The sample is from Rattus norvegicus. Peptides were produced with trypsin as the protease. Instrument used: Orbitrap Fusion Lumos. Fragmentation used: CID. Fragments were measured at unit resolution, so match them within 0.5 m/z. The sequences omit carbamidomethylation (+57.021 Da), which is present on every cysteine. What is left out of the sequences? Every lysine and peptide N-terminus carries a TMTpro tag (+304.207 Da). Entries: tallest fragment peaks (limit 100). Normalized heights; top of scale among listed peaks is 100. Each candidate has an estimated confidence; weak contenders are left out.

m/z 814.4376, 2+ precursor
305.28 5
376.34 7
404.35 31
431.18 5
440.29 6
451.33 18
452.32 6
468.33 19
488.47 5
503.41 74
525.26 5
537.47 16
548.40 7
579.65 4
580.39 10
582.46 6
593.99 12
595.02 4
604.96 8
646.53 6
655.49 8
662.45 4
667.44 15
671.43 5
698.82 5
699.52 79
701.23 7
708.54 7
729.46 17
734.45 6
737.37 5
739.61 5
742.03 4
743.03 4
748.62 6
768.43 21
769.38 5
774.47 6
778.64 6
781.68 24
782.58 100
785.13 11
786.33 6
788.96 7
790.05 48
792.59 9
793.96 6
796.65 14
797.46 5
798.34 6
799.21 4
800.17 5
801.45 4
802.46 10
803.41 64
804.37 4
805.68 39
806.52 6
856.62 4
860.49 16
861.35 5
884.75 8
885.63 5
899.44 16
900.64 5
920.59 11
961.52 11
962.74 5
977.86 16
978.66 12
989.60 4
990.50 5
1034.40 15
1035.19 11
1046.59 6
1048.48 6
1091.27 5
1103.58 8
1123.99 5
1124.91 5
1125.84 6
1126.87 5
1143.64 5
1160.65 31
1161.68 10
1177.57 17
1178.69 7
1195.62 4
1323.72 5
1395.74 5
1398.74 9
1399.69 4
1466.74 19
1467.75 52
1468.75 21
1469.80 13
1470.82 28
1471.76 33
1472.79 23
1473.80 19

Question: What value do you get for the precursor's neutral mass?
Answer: 1626.861 Da, obtained as 2 × (m/z − 1.00728).

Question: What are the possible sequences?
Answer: YGGFMTSEK
P(correct): 0.99

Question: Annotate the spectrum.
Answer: y1 (451.33); y2 (580.39); y3 (667.44); y4 (768.43); y5 (899.44); y6 (1046.59); y7 (1103.58); y8 (1160.65); b1 (468.33); b2 (525.26); b3 (582.46); b4 (729.46); b5 (860.49); b6 (961.52); b7 (1048.48); b8 (1177.57); y8-NH3 (1143.64); a1 (440.29); precursor-H2O++ (805.68); y1 13C (452.32); y4 13C (769.38); b5 13C (861.35); y5 13C (900.64); y8 13C (1161.68); b8 13C (1178.69)